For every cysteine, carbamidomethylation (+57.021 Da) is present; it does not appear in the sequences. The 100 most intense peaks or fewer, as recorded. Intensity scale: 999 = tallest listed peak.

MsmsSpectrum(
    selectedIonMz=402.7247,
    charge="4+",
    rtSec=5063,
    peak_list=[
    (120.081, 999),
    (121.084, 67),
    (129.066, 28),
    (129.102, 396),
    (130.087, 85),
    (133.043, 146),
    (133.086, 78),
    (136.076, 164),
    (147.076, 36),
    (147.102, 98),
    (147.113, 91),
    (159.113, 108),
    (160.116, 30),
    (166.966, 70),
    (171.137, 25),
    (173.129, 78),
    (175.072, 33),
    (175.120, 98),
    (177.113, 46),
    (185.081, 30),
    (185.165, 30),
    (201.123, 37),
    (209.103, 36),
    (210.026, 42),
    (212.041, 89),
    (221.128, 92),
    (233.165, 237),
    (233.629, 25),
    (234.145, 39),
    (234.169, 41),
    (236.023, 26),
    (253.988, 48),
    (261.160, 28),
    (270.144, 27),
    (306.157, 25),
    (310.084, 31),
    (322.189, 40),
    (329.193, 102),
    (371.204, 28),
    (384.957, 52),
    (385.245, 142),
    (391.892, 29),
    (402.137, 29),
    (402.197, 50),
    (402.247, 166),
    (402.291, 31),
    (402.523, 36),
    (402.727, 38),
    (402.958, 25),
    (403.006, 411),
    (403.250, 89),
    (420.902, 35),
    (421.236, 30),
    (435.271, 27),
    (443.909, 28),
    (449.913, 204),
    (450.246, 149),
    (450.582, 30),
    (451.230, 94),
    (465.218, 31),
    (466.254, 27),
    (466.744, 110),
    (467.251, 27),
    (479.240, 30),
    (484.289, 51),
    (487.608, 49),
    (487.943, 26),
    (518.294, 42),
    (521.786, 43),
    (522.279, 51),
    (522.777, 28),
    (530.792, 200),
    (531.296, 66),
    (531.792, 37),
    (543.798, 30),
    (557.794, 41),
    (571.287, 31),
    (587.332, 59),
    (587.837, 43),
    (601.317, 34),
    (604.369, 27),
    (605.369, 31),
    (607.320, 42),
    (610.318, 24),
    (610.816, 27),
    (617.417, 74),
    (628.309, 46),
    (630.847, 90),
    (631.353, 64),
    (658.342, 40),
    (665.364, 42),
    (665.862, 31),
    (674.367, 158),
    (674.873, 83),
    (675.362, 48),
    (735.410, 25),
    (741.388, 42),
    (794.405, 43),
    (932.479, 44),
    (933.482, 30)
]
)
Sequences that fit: {"FISSIKEERVNASK": "99%"}
Chemical formula: C70H118N20O23 | Calculated mass: 1606.8679 Da | Precursor error: +1.1 ppm | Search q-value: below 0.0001 | Protein: 6-phosphogluconate dehydrogenase, decarboxylating (gnd, Q931R3) | Organism: Staphylococcus aureus | Neutral mass: 1606.870 Da | Order taken from the database: E7-R9, V10-A12
Ion assignments: 120.081: immonium F; 129.102: y1-H2O; 233.165: a2; 449.913: y12(3+); 530.792: y9(2+); 674.367: y12(2+); 450.246: y12(3+) isotope; 466.744: y8(2+); 147.113: y1; 630.847: y11(2+); 130.087: y1-NH3; 674.873: y12(2+) isotope; 173.129: int(IS-CO); 121.084: immonium F isotope; 531.296: y9(2+) isotope; 631.353: y11(2+) isotope; 587.332: y10(2+); 522.279: y9-NH3(2+); 487.608: y13(3+); 932.479: y8; 587.837: y10(2+) isotope; 521.786: y9-H2O(2+); 518.294: y5; 665.364: y12-H2O(2+); 234.169: a2 isotope; 234.145: y2; 402.727: parent(4+); 201.123: int(IS); 147.076: int(SS-CO); 420.902: y11(3+); 175.072: int(SS); 665.862: y12-H2O(2+) isotope; 450.582: y12(3+) 2nd isotope; 421.236: y11(3+) isotope; 933.482: y8 isotope; 391.892: y10(3+); 522.777: y9-NH3(2+) isotope; 261.160: b2; 487.943: y13(3+) isotope

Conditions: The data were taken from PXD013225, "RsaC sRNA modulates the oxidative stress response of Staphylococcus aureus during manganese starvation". Sample: Staphylococcus aureus. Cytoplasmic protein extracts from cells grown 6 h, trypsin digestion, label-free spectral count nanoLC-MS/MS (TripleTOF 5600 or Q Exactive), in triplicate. The sample: material: cytoplasmic proteins; method: label-free nanoLC-MS/MS. The digesting enzyme was trypsin.